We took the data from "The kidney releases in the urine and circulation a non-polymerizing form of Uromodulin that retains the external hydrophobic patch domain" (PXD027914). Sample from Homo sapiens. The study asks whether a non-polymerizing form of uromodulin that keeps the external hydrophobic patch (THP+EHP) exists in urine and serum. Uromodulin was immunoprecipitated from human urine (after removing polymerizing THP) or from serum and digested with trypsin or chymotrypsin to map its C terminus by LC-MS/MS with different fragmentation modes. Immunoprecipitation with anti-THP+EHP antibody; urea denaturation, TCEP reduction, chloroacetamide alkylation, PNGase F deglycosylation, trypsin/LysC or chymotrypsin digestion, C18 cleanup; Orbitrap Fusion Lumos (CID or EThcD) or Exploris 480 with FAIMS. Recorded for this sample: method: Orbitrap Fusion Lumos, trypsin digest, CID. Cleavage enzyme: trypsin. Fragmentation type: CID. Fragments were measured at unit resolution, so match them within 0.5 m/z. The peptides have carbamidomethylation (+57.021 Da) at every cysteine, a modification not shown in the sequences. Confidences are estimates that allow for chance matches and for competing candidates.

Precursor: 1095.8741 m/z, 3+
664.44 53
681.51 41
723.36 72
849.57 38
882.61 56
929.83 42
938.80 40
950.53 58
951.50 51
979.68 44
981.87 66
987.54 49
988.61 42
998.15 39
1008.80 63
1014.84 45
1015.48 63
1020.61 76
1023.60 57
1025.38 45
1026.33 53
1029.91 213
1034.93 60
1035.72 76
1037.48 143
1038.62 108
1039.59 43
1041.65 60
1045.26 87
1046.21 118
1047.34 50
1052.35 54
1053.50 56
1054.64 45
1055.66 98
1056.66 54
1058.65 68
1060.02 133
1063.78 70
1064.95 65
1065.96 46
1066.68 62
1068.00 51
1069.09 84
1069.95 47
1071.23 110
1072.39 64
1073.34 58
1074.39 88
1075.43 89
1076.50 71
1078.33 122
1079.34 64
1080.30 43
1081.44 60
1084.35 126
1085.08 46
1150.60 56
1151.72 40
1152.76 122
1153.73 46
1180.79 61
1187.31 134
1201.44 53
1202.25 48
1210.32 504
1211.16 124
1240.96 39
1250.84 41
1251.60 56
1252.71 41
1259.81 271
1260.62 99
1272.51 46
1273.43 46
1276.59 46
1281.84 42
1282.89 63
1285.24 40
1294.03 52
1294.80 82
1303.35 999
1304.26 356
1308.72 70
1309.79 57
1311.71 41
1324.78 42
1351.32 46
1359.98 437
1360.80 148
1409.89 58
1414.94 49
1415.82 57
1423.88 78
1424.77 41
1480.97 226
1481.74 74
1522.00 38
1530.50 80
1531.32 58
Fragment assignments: none made
ID: none found
Observed mass: 3284.600 Da